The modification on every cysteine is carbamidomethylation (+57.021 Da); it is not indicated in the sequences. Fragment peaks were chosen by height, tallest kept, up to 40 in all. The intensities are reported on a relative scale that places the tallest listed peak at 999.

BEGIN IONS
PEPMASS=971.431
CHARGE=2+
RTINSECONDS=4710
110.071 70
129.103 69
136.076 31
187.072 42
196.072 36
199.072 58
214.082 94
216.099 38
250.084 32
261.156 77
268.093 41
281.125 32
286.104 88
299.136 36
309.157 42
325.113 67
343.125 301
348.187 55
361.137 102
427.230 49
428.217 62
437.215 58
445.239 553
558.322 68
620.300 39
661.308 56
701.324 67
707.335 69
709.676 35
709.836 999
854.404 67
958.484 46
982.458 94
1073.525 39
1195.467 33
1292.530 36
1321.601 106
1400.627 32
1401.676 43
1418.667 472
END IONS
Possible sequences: {"[+42.0106]-SSSGYPPNQGAFSTEQSR": "very likely, 90%"}
Chemical formula: C81H120N24O32 | Calculated monoisotopic mass: 1940.8500 Da | Explained intensity: 63% | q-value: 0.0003 | Source protein: Nuclear receptor corepressor 1 (Ncor1, Q60974) | Position in protein: 2-19 | Protein's organism: Mus musculus | Measured neutral mass: 1940.847 Da | Order not shown by the fragments: S1-G4, P7-Q9, G10-A11, T14-R18
Peak annotations:
m/z 136.076: Imm-Y
m/z 199.072: b2-H2O
m/z 216.099: QS internal
m/z 286.104: b3-H2O
m/z 309.157: PPN internal
m/z 343.125: b4-H2O
m/z 361.137: b4
m/z 437.215: PPNQ internal
m/z 620.300: y5
m/z 661.308: y12++
m/z 701.324: y13-NH3++
m/z 707.335: y6
m/z 709.836: y13++
m/z 854.404: y7
m/z 982.458: y9
m/z 1321.601: y12
m/z 1400.627: y13-H2O
m/z 1418.667: y13

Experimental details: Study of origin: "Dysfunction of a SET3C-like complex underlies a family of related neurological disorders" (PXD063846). The sample is from Mus musculus. Recorded for this sample: strain: Flp-In T-REx 293; material: cells; genotype: TBLR1 knockout; treatment: bait: wild-type TBLR1-mCherry. Peptides were produced with trypsin as the protease. Fragmentation: HCD.